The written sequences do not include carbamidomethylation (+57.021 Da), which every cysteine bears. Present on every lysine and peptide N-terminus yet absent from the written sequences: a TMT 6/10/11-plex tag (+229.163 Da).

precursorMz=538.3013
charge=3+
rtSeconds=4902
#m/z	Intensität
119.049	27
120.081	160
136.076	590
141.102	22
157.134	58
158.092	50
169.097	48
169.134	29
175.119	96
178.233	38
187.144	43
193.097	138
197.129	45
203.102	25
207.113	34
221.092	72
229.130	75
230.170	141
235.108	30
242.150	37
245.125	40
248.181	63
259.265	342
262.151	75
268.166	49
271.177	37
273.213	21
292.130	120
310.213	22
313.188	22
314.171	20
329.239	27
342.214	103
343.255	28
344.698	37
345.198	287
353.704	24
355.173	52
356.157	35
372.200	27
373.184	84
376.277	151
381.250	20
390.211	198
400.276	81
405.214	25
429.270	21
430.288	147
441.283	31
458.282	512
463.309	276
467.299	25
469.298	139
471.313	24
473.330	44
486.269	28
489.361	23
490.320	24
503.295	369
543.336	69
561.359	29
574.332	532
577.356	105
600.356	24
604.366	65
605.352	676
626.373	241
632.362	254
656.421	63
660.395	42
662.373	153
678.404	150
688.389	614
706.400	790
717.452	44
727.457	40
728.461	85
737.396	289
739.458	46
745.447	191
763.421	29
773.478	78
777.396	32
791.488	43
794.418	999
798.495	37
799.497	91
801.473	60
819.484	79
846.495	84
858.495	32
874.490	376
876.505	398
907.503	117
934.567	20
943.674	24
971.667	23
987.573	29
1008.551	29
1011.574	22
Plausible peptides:
1. DIFTIGYAIQSR [high, 99%]
Modified residues: only the fixed ones | Theoretical neutral mass: 1611.8823 Da | Backbone bonds with an ion: 11 of 11 | Neutral mass: 1611.882 Da
Assignments:
  120.081 imm(F)
  136.076 imm(Y)
  158.092 y1-NH3
  175.119 y1
  193.097 int. GY-CO
  207.113 int. YA-CO
  221.092 int. GY
  230.170 tag ion
  235.108 int. YA
  242.150 int. IQ
  245.125 y2-NH3
  262.151 y2
  292.130 int. GYA
  313.188 int. AIQ
  345.198 b1
  372.200 y3-H2O
  373.184 y3-NH3
  390.211 y3
  405.214 int. IGYA
  430.288 a2
  458.282 b2
  486.269 y4-NH3
  503.295 y4
  574.332 y5
  577.356 a3
  605.352 b3
  678.404 a4
  688.389 b4-H2O
  706.400 b4
  737.396 y6
  777.396 y7-NH3
  791.488 a5
  794.418 y7
  801.473 b5-H2O
  819.484 b5
  858.495 b6-H2O
  876.505 b6
  907.503 y8
  1008.551 y9

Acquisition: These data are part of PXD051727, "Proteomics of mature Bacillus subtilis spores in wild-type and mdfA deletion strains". The sample was obtained from Bacillus subtilis PY79. Recorded for this sample: strain: PY79; material: mature spores; extract: high pH reversed-phase peptide fraction; fraction: 6. The sample was digested using trypsin. Analysis was carried out on Orbitrap Fusion.